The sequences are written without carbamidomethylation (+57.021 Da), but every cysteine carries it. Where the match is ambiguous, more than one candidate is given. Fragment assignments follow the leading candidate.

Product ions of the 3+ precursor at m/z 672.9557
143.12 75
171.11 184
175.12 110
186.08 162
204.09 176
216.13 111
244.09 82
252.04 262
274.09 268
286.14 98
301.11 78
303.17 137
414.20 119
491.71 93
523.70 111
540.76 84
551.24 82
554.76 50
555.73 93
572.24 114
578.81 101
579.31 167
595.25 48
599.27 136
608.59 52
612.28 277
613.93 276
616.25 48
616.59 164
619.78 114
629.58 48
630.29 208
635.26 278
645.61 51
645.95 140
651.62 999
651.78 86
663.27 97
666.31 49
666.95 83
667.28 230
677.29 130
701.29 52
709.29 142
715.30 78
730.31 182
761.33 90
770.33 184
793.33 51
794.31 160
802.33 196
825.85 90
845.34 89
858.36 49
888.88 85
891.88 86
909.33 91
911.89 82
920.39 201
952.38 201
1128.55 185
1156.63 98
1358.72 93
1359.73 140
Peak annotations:
651.62 → precursor-CH4SO^3+
635.26 → y15^3+
612.28 → b10^2+
667.28 → precursor-NH3^3+
920.39 → y15-CH4SO^2+
952.38 → y15^2+
802.33 → y12^2+
770.33 → y12-CH4SO^2+
171.11 → b2
794.31 → y6
709.29 → y11^2+
599.27 → y5-CH4SO
677.29 → y11-CH4SO^2+
414.20 → b4
619.78 → y10-CH4SO^2+
523.70 → y8^2+
175.12 → y1
286.14 → b3
663.27 → y5
491.71 → y8-CH4SO^2+
909.33 → y7
845.34 → y7-CH4SO
651.78 → y10^2+
666.95 → precursor-H2O^3+
715.30 → b6
301.11 → int(GDQ)
143.12 → a2
793.33 → y12-H2O^2+
554.76 → b9^2+
616.25 → y14^3+
Candidate sequences:
  IGDQWDKQHDMGHM[+15.9949]M[+15.9949]R [0.90]
Modifications: oxidation on M14 and oxidation on M15
Chemical formula: C82H125N27O27S3
Mass error: +2.6 ppm
Intensity explained: 54%
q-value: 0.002

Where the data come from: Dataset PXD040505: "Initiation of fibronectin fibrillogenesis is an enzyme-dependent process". The analysed material came from Homo sapiens. Proteins were cut into peptides with trypsin. The spectra were recorded with HCD fragmentation.